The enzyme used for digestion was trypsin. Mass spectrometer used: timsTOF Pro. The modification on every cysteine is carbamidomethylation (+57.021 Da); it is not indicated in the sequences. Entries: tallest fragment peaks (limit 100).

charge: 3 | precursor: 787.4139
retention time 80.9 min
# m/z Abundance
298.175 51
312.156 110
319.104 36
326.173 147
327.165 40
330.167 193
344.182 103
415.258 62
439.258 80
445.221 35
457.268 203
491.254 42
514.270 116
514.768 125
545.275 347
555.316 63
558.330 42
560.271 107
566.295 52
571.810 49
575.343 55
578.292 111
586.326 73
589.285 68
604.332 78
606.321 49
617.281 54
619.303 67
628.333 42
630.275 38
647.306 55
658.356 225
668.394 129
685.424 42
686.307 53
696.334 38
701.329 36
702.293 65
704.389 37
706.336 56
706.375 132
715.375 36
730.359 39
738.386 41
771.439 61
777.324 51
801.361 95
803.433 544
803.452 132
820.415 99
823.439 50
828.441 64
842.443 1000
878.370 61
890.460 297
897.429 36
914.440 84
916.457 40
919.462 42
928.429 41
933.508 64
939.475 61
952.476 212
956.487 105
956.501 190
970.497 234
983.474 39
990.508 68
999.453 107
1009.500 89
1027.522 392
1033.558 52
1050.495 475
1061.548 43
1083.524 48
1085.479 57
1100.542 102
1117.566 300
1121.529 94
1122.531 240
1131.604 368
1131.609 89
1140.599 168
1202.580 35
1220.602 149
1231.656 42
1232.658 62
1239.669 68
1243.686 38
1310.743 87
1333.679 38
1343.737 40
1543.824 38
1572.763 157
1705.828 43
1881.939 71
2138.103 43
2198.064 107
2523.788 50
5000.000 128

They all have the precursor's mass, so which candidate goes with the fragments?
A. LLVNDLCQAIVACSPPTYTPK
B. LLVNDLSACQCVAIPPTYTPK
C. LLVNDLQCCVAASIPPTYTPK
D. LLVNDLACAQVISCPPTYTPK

A fits best. The number of matched b and y ions is 14 for A, 4 for B, 5 for C and 6 for D.

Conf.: very likely, 90%
Ions assigned: int. ACS (319.104), y4-NH3 (491.254), b5 (555.316), int. PPTYT (560.271), b6 (668.394), y6 (706.375), y7 (803.433), b7 (828.441), y8 (890.460), b8-NH3 (939.475), b8 (956.487), b9-H2O (1009.500), b9 (1027.522), y9 (1050.495), y10 (1121.529), b10 (1140.599), y11-H2O (1202.580), y11 (1220.602), b11 (1239.669), y12 (1333.679)